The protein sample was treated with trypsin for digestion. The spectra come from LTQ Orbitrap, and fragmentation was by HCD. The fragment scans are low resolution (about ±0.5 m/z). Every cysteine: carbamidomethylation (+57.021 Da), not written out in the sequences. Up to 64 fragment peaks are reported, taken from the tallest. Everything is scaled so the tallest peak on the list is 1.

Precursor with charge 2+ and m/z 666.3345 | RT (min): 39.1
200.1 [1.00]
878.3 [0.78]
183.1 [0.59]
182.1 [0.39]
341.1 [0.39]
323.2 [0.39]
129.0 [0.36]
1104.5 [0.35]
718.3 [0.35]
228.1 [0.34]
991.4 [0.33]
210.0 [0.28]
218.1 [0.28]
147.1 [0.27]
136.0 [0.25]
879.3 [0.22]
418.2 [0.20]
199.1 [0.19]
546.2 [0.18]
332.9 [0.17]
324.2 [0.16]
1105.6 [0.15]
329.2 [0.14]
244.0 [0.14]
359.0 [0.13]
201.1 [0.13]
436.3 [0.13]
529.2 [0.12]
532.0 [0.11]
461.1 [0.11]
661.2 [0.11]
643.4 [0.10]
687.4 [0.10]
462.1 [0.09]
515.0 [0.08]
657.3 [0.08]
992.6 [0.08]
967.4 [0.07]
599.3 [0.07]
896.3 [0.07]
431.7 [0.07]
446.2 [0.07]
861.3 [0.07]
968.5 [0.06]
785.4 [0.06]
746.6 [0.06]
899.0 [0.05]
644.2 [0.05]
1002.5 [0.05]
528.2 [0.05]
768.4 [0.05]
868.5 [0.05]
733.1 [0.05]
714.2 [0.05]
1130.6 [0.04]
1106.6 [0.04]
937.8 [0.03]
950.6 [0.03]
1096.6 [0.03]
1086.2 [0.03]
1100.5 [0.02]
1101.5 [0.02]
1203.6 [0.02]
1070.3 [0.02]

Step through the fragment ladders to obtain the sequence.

Precursor m/z 666.3345 at 2+ works out to 1330.654 Da neutral mass.

y ions: C-terminus first, starting mass water plus a proton (19.018):
y1 147.1: +128.1 = K/Q
y2 218.1: +71.0 = A
y4 418.2: +200.1 = a gap that may be A + E, or L/I + S, or T + V (this step gives no order)
y5 546.2: +128.0 = K/Q
y6 661.2: +115.0 = D
y7 718.3: +57.1 = G
y8 878.3: +160.0 = C(+57.02)
y9 991.4: +113.1 = L/I
y10 1104.5: +113.1 = L/I
y11 1203.6: +99.1 = V
From the last y ion to the intact peptide (MH+): 128.1 = K/Q

b ladder as read from the N-terminus, with a proton (1.007) as the base:
b2 228.1: +227.1 = a gap that may be A + R, or K/Q + V, or L/I + N (this step gives no order)
b3 341.1: +113.0 = L/I

These steps get as far as (K/Q)VLLCGD(K/Q)[gap 200.1]A(K/Q), leaving the gaps open. Each L may be isoleucine.

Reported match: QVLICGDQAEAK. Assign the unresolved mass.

AE accounts for the 200.1 gap (calc. 200.080).
Calculated mass 1330.655 Da; observed 1330.654 Da.

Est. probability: 99%
Peak assignments: 200.1 is a2 | 878.3 is y8 | 341.1 is b3 | 323.2 is b3-H2O | 129.0 is y1-H2O | 1104.5 is y10 | 718.3 is y7 | 228.1 is b2 | 991.4 is y9 | 210.0 is b2-H2O | 218.1 is y2 | 147.1 is y1 | 879.3 is y8 isotope | 418.2 is y4 | 546.2 is y5 | 1105.6 is y10 isotope | 329.2 is y3-H2O | 436.3 is b4-H2O | 529.2 is y5-NH3 | 661.2 is y6 | 643.4 is a6 or y6-H2O | 657.3 is precursor-H2O++ | 967.4 is b9-H2O | 896.3 is b8-H2O | 861.3 is y8-NH3 | 528.2 is y5-H2O | 768.4 is b7-H2O | 1096.6 is b10-H2O | 1203.6 is y11